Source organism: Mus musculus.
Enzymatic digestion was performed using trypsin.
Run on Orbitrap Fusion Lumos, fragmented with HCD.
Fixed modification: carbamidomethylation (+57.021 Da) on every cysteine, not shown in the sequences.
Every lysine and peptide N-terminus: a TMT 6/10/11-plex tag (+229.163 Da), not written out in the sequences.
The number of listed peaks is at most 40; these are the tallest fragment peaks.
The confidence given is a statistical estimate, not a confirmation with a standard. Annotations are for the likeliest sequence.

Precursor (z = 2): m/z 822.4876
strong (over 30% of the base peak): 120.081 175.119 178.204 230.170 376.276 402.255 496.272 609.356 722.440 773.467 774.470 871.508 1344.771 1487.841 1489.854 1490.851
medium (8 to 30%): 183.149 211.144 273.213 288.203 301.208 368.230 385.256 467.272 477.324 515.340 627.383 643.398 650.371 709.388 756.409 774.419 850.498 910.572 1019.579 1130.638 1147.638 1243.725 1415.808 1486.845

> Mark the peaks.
[(120.081, "Imm-F"), (175.119, "y1"), (230.170, "cleaved tag"), (273.213, "a1"), (288.203, "y2"), (301.208, "b1"), (368.230, "y3-17"), (385.256, "y3"), (402.255, "b2"), (515.340, "b3"), (643.398, "b4"), (773.467, "y6"), (871.508, "b6")]

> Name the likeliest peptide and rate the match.
ATIQLDFQLPIR [99%]

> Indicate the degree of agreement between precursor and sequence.
Error in ppm: -0.2 (calculated m/z 822.4877).

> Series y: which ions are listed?
y1, y2, y3 and y6.

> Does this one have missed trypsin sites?
No, none.